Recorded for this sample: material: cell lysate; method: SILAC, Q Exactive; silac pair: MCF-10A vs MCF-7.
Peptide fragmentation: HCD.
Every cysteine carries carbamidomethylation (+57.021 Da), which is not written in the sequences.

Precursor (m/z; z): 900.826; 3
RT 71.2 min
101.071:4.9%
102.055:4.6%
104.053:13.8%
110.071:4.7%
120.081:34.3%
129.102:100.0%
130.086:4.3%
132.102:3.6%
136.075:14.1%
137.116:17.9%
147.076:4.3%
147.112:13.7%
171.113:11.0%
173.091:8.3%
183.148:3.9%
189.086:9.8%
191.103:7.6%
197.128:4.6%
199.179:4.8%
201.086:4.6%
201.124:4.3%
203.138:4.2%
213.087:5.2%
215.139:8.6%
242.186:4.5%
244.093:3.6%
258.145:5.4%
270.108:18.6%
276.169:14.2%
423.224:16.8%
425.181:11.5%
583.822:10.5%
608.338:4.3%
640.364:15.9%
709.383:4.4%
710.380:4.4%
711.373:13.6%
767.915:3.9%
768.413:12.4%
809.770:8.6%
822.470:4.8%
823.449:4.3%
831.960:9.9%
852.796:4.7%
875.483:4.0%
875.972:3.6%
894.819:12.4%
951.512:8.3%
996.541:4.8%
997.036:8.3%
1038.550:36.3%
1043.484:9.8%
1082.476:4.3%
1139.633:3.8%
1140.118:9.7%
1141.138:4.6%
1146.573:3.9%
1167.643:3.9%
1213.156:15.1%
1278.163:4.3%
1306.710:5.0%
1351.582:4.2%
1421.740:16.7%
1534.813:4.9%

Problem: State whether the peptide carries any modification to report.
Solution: No modifications to list.

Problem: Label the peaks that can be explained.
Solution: 102.055 [imm(E)]; 120.081 [imm(F)]; 129.102 [y1-18]; 130.086 [y1-17]; 147.112 [y1]; 197.128 [internal TL-18]; 215.139 [internal TL]; 242.186 [internal LK]; 258.145 [y2-18]; 276.169 [b2]; 423.224 [y3]; 583.822 [y10^2+]; 608.338 [y5]; 640.364 [y11^2+]; 709.383 [y6]; 711.373 [b12^2+]; 767.915 [b13^2+]; 822.470 [y7]; 823.449 [b14-17^2+]; 831.960 [b14^2+]; 875.483 [b15^2+]; 894.819 [p-18^3+]; 951.512 [y8]; 996.541 [b17^2+]; 997.036 [b17^2+ iso1]; 1038.550 [y9]; 1213.156 [b21^2+]; 1306.710 [b11]; 1421.740 [b12]; 1534.813 [b13]

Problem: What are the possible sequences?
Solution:
  FKTLFGRDLLDDLKSELTGKFEK 99%

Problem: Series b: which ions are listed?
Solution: b2, b11, b12, b13, b14, b15, b17 and b21.

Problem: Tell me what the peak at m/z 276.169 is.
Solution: m/z 276.169: b2, the first 2 residues (FK), charge 1+.